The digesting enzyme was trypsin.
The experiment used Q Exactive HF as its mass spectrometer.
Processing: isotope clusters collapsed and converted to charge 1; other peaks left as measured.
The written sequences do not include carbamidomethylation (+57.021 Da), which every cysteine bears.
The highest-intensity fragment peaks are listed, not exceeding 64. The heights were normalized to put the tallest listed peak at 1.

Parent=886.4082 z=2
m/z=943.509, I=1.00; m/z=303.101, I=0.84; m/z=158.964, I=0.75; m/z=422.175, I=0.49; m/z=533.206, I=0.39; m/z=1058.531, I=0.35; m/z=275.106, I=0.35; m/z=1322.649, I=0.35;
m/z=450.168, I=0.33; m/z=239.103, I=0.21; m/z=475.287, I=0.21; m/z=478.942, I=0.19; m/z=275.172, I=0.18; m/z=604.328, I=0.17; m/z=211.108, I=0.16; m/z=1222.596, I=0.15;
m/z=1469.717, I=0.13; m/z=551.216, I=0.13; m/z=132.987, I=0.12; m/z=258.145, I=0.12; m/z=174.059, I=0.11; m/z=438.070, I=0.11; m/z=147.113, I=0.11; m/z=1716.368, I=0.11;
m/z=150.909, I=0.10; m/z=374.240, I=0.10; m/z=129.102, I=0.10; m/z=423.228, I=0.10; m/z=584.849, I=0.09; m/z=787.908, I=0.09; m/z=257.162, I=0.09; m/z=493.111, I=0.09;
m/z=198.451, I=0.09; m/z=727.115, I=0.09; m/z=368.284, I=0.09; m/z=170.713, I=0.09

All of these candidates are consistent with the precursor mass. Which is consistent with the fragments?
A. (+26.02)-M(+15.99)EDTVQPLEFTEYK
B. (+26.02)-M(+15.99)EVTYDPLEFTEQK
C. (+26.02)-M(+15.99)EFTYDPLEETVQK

Select C ((+26.02)-M(+15.99)EFTYDPLEETVQK).

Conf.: probable, 90%
Identified fragments: y1-H2O = 129.10; y1 = 147.11; b1 = 174.06; b2-CH4SO = 239.10; y2-H2O = 257.16; y2-NH3 = 258.15; a2 = 275.11; y2 = 275.17; b2 = 303.10; y3 = 374.24; a3 = 422.18; b3 = 450.17; y4 = 475.29; b4-H2O = 533.21; b4 = 551.22; y5 = 604.33; y8 = 943.51; y9 = 1058.53; y11 = 1322.65; y12 = 1469.72